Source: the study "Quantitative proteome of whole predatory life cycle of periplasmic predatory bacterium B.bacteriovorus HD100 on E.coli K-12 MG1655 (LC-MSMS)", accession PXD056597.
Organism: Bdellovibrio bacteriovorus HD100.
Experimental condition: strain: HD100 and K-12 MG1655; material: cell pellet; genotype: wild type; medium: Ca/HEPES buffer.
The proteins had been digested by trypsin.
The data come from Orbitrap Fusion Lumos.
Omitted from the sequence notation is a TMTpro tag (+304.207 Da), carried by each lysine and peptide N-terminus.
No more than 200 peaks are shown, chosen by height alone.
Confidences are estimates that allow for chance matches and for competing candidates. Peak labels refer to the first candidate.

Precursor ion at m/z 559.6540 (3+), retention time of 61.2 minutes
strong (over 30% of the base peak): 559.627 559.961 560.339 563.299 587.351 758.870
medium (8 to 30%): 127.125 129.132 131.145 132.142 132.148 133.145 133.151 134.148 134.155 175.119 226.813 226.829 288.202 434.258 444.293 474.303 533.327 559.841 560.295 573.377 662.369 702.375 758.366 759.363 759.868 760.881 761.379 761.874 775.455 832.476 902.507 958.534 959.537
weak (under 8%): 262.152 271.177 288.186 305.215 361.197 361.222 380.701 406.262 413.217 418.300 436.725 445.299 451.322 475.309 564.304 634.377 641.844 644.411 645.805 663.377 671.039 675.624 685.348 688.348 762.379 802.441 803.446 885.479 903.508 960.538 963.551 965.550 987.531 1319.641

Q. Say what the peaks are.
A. b2 at 563.299 | b3 at 662.369 | y1 at 175.119 | reporter ion at 134.148 | reporter ion at 134.155 | reporter ion at 133.145 | y4 at 474.303 | reporter ion at 131.145 | reporter ion at 132.148 | reporter ion at 127.125 | b5 at 832.476 | reporter ion at 132.142 | reporter ion at 129.132 | y5 at 573.377 | reporter ion at 133.151 | b1 at 434.258 | y9 at 902.507 | b4 at 775.455 | y6 at 644.411 | b3 isotope at 663.377 | b2 isotope at 564.304 | intact tag at 305.215 | y3 at 361.222 | y9 isotope at 903.508 | a1 at 406.262 | a3 at 634.377 | y4 isotope at 475.309 | y9-NH3 at 885.479 | y2 at 262.152

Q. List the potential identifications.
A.
* EEVLGNSAVIVSR | 99%

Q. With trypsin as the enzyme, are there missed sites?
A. Zero.